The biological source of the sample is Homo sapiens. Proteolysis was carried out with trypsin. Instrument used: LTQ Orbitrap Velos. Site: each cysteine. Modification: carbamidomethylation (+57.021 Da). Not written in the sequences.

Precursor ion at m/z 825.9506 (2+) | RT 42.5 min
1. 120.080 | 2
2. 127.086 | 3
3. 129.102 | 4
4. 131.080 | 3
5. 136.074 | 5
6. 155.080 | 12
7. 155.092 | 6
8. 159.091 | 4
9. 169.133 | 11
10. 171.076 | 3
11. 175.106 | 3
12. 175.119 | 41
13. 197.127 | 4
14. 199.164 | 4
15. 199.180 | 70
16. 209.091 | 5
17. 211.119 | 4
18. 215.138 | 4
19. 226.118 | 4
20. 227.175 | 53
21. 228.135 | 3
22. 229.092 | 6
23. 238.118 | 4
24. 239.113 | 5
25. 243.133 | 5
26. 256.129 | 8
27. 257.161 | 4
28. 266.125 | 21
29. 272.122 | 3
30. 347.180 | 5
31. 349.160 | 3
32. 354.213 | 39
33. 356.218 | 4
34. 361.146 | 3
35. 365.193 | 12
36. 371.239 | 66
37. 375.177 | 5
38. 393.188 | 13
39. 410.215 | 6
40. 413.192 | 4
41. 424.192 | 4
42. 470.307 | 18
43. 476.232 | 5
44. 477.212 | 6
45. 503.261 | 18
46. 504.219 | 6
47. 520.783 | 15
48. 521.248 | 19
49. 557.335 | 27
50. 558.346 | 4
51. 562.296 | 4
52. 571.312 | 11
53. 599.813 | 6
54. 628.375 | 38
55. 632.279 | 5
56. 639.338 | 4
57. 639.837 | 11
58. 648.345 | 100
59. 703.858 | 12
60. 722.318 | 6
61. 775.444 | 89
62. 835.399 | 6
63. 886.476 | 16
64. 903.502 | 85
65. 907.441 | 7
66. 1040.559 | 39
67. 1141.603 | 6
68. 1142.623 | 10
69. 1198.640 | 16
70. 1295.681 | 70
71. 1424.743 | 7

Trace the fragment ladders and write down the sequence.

A neutral mass of 1649.887 Da follows from the precursor at m/z 825.9506 with charge 2+.

Reading from the C-terminal end, the y series starts at water plus a proton (19.018):
y1 175.119: +156.101 = R
y3 371.239: +196.120 = a mass that would fit P + V
y4 470.307: +99.068 = V
y5 557.335: +87.028 = S
y6 628.375: +71.040 = A
y7 775.444: +147.069 = F
y8 903.502: +128.058 = Q
y9 1040.559: +137.057 = H
y10 1141.603: +101.044 = T
y11 1198.640: +57.037 = G
y12 1295.681: +97.041 = P
Taking the last y ion from MH+ leaves 355.21 = a stretch that the mass alone does not identify

b ladder as read from the N-terminus, with a proton (1.007) as the base:
b2 227.175: +226.168 = a gap consistent with L/I + L/I
b3 356.218: +129.043 = E

Reading, N- to C-terminus: {226.168}EPGTHQFASV{196.120}R (unresolved stretches are given as masses).

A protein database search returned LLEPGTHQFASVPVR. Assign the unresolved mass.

226.168 Da is LL, whose residues add up to 226.168.
196.120 Da is PV, whose residues add up to 196.121.
The peptide's calculated mass is 1649.889 Da.

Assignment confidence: confident
Peak identities:
immonium F: 120.080
int. PG-CO: 127.086
int. PG: 155.080
int. VP-CO: 169.133
y1: 175.119
int. VP: 197.127
a2: 199.180
int. TH-CO: 211.119
int. LE-CO: 215.138
b2: 227.175
int. PGT-H2O: 238.118
int. TH: 239.113
int. LE: 243.133
int. PGT: 256.129
y2-NH3: 257.161
int. HQ: 266.125
y3-NH3: 354.213
b3: 356.218
y3: 371.239
int. PGTH: 393.188
int. HQF: 413.192
int. GTHQ: 424.192
y4: 470.307
b9-H2O²⁺: 503.261
y9²⁺: 520.783
int. PGTHQ: 521.248
y5: 557.335
y10²⁺: 571.312
y11²⁺: 599.813
y6: 628.375
y12-H2O²⁺: 639.338
y12-NH3²⁺: 639.837
y12²⁺: 648.345
y13-H2O²⁺: 703.858
y7: 775.444
y8-NH3: 886.476
y8: 903.502
y9: 1040.559
y10: 1141.603
y11: 1198.640
y12: 1295.681